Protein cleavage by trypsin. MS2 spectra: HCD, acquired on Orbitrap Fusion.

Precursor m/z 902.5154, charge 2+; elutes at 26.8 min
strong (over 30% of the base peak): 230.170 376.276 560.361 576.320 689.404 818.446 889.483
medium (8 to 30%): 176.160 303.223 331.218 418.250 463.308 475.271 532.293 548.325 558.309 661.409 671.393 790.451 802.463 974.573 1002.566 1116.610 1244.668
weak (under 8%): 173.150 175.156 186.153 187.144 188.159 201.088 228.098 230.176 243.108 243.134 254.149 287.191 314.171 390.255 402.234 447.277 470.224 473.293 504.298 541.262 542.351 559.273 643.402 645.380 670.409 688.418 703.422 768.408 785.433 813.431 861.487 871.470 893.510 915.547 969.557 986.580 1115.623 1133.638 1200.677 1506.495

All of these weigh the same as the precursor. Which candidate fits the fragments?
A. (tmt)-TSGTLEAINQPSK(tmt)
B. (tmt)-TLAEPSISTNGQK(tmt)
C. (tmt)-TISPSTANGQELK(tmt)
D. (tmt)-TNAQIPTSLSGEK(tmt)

(tmt)-TSGTLEAINQPSK(tmt), listed as A. The b and y ions that match come to 18 for A, 3 for B, 2 for C and 2 for D.

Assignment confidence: near certain
Fragment matches: 201.088 int EA, 230.170 whole tag, 243.108 int NQ, 243.134 int LE, 303.223 a(1), 314.171 int LEA, 331.218 b(1), 376.276 y(1), 390.255 a(2), 418.250 b(2), 447.277 a(3), 463.308 y(2), 475.271 b(3), 542.351 y(3)-H2O, 548.325 a(4), 560.361 y(3), 576.320 b(4), 661.409 a(5), 670.409 y(4)-H2O, 671.393 b(5)-H2O, 688.418 y(4), 689.404 b(5), 785.433 y(5)-NH3, 790.451 a(6), 802.463 y(5), 818.446 b(6), 861.487 a(7), 871.470 b(7)-H2O, 889.483 b(7), 893.510 p-H2O++, 915.547 y(6), 969.557 y(7)-NH3, 974.573 a(8), 986.580 y(7), 1002.566 b(8), 1115.623 y(8), 1116.610 b(9), 1244.668 b(10)